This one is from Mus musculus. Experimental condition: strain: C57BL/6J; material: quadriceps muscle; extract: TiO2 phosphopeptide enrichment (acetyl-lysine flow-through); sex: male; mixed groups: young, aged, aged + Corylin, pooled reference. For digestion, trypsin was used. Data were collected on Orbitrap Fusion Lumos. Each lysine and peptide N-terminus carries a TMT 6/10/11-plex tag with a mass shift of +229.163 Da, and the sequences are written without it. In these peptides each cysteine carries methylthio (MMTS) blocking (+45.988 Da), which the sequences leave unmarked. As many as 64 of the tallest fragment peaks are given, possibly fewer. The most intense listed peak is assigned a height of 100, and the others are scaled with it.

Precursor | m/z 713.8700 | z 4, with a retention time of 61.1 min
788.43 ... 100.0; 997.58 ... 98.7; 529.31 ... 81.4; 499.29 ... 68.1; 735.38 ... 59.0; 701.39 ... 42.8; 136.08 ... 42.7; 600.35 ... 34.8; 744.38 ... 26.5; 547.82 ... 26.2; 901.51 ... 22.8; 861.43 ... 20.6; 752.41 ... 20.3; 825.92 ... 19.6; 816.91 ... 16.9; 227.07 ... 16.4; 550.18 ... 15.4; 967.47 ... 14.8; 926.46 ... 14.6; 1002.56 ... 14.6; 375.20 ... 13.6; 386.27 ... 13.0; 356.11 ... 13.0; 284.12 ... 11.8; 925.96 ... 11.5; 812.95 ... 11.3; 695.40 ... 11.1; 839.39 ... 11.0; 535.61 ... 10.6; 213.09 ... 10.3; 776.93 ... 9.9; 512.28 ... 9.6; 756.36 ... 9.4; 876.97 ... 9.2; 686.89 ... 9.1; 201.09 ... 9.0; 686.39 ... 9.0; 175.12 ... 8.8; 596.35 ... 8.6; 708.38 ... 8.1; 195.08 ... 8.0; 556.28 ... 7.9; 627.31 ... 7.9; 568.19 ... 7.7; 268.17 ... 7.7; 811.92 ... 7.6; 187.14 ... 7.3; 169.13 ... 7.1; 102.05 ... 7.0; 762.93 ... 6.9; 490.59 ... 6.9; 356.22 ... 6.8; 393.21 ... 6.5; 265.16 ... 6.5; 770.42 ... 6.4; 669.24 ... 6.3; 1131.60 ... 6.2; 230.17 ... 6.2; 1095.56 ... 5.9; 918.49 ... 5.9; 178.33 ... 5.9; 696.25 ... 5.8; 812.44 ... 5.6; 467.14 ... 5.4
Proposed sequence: RPLGNFT(+79.97)PPPTYAETLSTAPVASR (99%)
Modifications: phosphorylation on T7
Molecular formula: C122[13C]4H200N32[15N]O40P
Error: +1.3 ppm
Matched intensity: 77%
Backbone bonds with an ion: 12 of 23
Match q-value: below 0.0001
Source protein: Synaptopodin (Synpo, Q8CC35)
Position in protein: 541-564
Measured neutral mass: 2851.451 Da
What each peak is: 788.43: y8; 997.58: b7-H3PO4; 529.31: y5; 499.29: b7-H3PO4²⁺; 735.38: b11-H2O²⁺; 701.39: y7; 136.08: Y immonium; 600.35: y6; 744.38: b11²⁺; 547.82: b8-H3PO4²⁺; 901.51: y9; 861.43: b13²⁺; 825.92: b12²⁺; 816.91: b12-H2O²⁺; 967.47: b15-H2O²⁺; 926.46: b14²⁺ M+1; 1002.56: y10; 386.27: b1; 925.96: b14²⁺; 695.40: b11-H3PO4²⁺; 776.93: b12-H3PO4²⁺; 512.28: y5-NH3; 876.97: b14-H3PO4²⁺; 201.09: int(AE); 175.12: y1; 596.35: b9-H3PO4²⁺; 556.28: int(PPPTY); 627.31: int(PPPTYA); 268.17: int(PLG); 102.05: E immonium; 393.21: int(PPPT); 265.16: y5²⁺; 770.42: y8-H2O; 1131.60: y11; 230.17: intact tag; 1095.56: b7; 812.44: b13-H3PO4²⁺